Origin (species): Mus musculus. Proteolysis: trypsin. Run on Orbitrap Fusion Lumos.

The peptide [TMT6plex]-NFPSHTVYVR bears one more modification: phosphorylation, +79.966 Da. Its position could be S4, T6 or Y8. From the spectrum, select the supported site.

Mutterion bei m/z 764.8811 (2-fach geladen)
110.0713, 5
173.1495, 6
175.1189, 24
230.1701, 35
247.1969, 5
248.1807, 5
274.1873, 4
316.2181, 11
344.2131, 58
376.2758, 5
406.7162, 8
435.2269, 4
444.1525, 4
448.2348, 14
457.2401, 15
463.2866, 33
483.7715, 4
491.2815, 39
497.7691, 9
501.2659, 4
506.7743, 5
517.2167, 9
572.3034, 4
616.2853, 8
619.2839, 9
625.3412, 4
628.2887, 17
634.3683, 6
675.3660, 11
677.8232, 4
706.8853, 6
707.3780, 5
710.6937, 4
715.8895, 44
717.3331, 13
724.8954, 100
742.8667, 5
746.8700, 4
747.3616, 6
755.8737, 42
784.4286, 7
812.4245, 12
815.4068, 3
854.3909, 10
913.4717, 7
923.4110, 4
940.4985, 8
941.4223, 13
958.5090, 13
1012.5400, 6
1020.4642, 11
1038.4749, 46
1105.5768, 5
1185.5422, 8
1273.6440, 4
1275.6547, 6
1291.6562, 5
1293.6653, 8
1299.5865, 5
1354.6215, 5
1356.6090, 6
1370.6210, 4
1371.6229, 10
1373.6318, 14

It is Y8, and not T6, that fits b6++ at 457.2401, y3+ at 517.2167 and y4+ at 616.2853. Evidence: b6++ at 457.2401, y5+ at 717.3331 and b5+ at 812.4245. Fits Y8. Does not fit S4. The position is Y8, as in [TMT6plex]-NFPSHTVY[Phospho]VR.

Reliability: 99%
Peak assignments:
b1+	344.2131
y8+	1038.4749
p-H3PO4++	715.8895
p-H2O++	755.8737
b2+	491.2815
cleaved tag	230.1701
a2+	463.2866
y1+	175.1189
b8++	628.2887
b6++	457.2401
b6-H2O++	448.2348
y7+	941.4223
y5+	717.3331
b5+	812.4245
a1+	316.2181
y8-H2O+	1020.4642
b4+	675.3660
y6+	854.3909
y3+	517.2167
b8-H2O++	619.2839
b7-H2O++	497.7691
y9+	1185.5422
y4+	616.2853
b5++	406.7162
b6+	913.4717
a5+	784.4286
b7+	1012.5400
immonium H	110.0713
b7++	506.7743
b9++	677.8232
internal-TVY[Phospho]	444.1525
y2+	274.1873
y7-H2O+	923.4110